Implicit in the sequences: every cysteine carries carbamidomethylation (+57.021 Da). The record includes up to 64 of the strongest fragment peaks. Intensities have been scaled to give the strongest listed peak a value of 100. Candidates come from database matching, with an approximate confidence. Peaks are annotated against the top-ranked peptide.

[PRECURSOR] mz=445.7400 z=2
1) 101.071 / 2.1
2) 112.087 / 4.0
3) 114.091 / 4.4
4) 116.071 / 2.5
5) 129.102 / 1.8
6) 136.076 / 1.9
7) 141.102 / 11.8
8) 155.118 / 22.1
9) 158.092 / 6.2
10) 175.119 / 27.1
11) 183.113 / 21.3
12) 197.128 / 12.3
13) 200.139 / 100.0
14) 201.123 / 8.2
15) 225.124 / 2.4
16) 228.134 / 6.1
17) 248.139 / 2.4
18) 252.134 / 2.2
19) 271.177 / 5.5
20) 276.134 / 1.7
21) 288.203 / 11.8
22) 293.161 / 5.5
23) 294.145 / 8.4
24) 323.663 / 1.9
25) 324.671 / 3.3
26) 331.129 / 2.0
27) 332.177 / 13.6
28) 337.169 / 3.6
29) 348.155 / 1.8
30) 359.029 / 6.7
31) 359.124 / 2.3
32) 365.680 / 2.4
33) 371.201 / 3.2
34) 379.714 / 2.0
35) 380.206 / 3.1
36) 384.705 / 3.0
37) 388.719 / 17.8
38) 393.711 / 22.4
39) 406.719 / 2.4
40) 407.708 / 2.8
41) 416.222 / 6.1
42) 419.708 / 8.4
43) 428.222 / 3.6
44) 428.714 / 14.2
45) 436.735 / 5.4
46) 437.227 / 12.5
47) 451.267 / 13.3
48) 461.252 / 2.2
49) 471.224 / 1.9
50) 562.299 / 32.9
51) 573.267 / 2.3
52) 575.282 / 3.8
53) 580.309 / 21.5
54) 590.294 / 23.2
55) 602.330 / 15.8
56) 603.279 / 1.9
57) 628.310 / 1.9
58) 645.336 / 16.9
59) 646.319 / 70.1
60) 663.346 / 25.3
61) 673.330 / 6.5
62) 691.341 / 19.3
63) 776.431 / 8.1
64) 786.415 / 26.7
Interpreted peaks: 200.139 [a2]; 646.319 [y5-NH3]; 175.119 [y1]; 663.346 [y5]; 645.336 [y5-H2O]; 332.177 [y5^2+]; 451.267 [y3]; 437.227 [precursor-NH3^2+]; 288.203 [y2]; 158.092 [y1-NH3]; 228.134 [b2]; 271.177 [y2-NH3]; 436.735 [precursor-H2O^2+]; 112.087 [R-NH3 immonium]; 575.282 [a5]; 136.076 [Y immonium]; 603.279 [b5]; 323.663 [y5-NH3^2+]
Candidates, best first:
  LNPDYIR (highly likely, 85%)
  something unlisted (less likely, 15%)
Formula: C40H63N11O12
Mass error: -0.4 ppm
Share of listed intensity explained: 46%
Protein: Aminopeptidase N (Anpep, P97449)
Position in protein: 848-854
Organism: Mus musculus
Neutral mass: 889.465 Da
Order not fixed by the main ion series: L1-N2, P3-D4

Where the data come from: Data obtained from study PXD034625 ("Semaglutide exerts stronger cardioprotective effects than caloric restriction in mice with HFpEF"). The sample was sourced from Mus musculus. Experimental condition: material: blood plasma. Digestion protease: trypsin. The technique used to fragment the peptides was HCD.